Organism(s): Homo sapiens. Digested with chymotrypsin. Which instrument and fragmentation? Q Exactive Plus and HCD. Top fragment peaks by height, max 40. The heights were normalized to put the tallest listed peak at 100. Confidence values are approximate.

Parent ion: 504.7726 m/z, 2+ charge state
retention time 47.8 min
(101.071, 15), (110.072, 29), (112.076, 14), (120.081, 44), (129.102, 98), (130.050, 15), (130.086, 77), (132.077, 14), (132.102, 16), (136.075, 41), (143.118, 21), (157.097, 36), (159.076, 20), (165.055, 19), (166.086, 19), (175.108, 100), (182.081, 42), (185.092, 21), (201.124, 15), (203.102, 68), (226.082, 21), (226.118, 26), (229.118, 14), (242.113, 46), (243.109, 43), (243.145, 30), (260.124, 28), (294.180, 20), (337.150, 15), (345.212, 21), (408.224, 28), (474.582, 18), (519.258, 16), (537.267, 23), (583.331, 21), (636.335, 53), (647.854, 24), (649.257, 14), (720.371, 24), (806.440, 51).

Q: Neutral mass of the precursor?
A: M = (m/z − 1.00728) × 2 = 1007.531 Da.

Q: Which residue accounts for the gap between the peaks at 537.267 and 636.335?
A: They sit 99.068 apart, and that matches valine (V) (residue mass 99.068).

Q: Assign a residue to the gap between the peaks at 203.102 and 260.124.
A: The residue matching the gap of 57.022 is glycine (G), residue mass 57.021.

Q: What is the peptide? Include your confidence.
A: TTGIVENKF (confidence 0.99)

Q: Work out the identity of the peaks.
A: 175.108 a2, 203.102 b2, 636.335 y5, 806.440 y7, 242.113 b3-H2O, 120.081 immonium F, 243.145 internal NK, 260.124 b3, 408.224 y3, 537.267 y4, 185.092 b2-H2O, 294.180 y2, 159.076 internal TG, 166.086 y1, 519.258 y4-H2O, 201.124 internal VE-CO, 229.118 internal VE